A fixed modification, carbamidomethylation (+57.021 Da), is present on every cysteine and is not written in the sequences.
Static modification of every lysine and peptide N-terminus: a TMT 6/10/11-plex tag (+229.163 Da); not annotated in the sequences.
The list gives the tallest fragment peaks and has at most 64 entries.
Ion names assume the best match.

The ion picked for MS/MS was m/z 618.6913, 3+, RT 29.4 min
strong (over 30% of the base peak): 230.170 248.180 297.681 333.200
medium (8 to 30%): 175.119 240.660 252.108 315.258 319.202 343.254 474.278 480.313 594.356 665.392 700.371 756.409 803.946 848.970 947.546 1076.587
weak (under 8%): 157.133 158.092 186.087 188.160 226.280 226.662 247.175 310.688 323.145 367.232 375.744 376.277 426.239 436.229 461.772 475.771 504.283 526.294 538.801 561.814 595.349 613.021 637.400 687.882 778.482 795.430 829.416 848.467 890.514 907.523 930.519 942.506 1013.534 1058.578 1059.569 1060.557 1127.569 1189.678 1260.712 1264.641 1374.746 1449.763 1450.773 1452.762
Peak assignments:
mz,ion
230.170,cleaved tag
297.681,y3++
333.200,y4++
376.277,y1
538.801,b6++
594.356,y3
595.349,b7++
613.021,precursor-NH3+++
665.392,y4
687.882,b9-NH3++
778.482,y5
1058.578,b6-H2O
1059.569,b6-NH3
1076.587,b6
1189.678,b7
1260.712,b8
1374.746,b9-NH3
Shortlist: {"KSTDADLAMSK": "fair, 75%", "something unlisted": "speculative, 25%"}
Neutral mass: 1853.052 Da

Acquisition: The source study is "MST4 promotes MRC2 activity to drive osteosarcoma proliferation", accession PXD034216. Sample: Homo sapiens. The sample: strain: SaOS-2; material: osteosarcoma cells; tmt mix: MST4 overexpression and empty vector control, three replicates each. Digestion protease: trypsin. The spectra come from Orbitrap Fusion, and fragmentation was by HCD.